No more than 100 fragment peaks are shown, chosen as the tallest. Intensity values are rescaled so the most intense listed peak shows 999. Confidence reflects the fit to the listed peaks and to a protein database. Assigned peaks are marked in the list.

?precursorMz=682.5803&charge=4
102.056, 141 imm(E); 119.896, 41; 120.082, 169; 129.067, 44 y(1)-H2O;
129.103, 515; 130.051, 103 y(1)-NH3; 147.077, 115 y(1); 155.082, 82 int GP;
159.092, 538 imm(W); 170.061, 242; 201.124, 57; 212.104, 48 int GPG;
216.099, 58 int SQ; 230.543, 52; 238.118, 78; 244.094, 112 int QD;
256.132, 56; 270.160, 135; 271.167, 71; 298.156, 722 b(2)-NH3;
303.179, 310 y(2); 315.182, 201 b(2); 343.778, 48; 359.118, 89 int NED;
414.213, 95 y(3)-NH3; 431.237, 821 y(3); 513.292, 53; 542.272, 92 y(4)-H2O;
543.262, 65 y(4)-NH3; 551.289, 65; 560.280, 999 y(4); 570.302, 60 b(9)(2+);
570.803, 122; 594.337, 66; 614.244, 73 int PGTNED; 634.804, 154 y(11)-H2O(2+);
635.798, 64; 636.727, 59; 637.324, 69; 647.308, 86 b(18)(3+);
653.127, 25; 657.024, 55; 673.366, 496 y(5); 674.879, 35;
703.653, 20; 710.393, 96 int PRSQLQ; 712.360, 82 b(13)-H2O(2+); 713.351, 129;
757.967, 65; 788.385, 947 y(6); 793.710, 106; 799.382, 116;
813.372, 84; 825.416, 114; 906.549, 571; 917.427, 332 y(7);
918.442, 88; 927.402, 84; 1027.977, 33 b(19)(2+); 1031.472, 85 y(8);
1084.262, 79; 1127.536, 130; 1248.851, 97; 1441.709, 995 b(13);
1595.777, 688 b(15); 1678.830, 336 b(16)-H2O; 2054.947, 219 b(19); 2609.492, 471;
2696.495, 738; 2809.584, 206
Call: WKPRSQLQDASSGPGTNEDLEQRQ (0.99)
PTMs: none; Chemical formula: C113H179N37O42; Theoretical neutral mass: 2726.3008 Da; Bonds covered: 12 of 23; Protein's organism: Mus musculus; Stretches of unproven order: W1-K2, P3-D9, A10-G13, P14-G15

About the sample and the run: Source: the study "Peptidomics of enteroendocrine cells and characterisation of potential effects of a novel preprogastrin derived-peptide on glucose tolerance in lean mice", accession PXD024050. Organism of origin: Mus musculus. Peptides analyzed as is, no protease digest. Spectra from Q Exactive.